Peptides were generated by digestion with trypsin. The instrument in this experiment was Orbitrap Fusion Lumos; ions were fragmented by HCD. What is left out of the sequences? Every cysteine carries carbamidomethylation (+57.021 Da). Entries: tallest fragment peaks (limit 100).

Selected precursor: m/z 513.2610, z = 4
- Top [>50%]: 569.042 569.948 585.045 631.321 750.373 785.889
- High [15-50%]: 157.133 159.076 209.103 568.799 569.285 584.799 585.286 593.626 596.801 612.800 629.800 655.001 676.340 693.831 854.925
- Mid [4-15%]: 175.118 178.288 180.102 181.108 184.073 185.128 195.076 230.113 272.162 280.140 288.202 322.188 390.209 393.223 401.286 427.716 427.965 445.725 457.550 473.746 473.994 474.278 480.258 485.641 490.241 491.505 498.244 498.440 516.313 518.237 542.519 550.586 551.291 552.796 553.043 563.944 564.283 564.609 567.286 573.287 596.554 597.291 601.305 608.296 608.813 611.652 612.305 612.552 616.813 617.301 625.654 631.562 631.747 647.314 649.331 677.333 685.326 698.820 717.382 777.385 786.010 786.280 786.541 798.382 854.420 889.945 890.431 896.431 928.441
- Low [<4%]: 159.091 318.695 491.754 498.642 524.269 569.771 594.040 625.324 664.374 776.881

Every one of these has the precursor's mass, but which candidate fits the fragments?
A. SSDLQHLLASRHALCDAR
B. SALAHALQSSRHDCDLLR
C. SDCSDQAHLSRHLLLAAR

Choice B, SALAHALQSSRHDCDLLR.

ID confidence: 99%
Annotated peaks: 157.133: internal-AL-CO | 159.076: b2 | 175.118: y1 | 181.108: internal-AH-CO | 185.128: internal-AL | 209.103: internal-AH | 272.162: b3 | 280.140: internal-AHA | 288.202: y2 | 322.188: internal-LAH | 393.223: internal-ALAH | 401.286: y3 | 473.746: y16^4 | 473.994: y16^4 13C | 480.258: b5 | 491.505: y17^4 | 491.754: y17^4 13C | 516.313: y4 | 524.269: y13^3 | 550.586: b15^3 | 551.291: b6 | 552.796: b11-H2O^2 | 569.948: y14^3 | 593.626: y15^3 | 629.800: y10^2 | 631.321: y16^3 | 655.001: y17^3 | 664.374: b7 | 676.340: y5 | 685.326: y11-NH3^2 | 693.831: y11^2 | 750.373: y12^2 | 776.881: y13-H2O^2 | 777.385: y13-NH3^2 | 785.889: y13^2 | 854.420: y14^2 | 854.925: y14^2 13C | 889.945: y15^2 | 928.441: y7